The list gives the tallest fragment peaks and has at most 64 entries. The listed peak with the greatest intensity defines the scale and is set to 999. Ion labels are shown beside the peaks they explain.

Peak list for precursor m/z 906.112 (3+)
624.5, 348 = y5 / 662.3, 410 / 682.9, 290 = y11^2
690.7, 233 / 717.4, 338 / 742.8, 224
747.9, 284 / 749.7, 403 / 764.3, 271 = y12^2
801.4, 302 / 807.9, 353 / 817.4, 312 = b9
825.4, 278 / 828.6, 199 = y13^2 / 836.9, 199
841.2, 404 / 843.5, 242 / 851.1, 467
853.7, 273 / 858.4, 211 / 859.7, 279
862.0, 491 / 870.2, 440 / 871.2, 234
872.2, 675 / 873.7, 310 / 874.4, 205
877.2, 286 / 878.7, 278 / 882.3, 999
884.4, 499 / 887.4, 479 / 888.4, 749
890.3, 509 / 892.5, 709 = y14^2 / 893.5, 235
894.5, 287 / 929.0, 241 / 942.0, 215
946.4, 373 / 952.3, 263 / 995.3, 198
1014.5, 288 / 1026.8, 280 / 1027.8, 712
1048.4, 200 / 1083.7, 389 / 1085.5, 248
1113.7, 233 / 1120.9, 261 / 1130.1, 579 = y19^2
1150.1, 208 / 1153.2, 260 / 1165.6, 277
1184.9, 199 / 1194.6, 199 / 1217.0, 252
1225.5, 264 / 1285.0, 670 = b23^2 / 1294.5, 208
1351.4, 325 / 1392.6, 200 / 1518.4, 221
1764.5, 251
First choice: VGDGQGM[Oxidation]GVN[Deamidated]QQYWNINNVQLHVK at M+1
Confidence in the match: 85%
Calculated monoisotopic mass: 2714.2871 Da
Explained intensity: 16%
Cleavages seen: 8 of 23
Source protein: Cell surface protein, CscB family (lp_3414, F9UU93)
Organism: Lactiplantibacillus plantarum
Order taken from the database: V1-Q5, G6-V9, W14-V19, Q20-V23

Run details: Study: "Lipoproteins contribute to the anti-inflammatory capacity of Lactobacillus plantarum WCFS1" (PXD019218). This sample is of Lactiplantibacillus plantarum WCFS1 origin. Conditions of this sample: strain: WCFS1; material: culture supernatant proteins; medium: chemically defined medium; extract: TCA precipitation, SDS-PAGE gel slices; genotype: lgt deletion mutant; fraction: gel slice 5. The proteins were cleaved with trypsin. Data were collected with CID fragmentation on LTQ Orbitrap. MS2 resolution: low (0.5 m/z tolerance).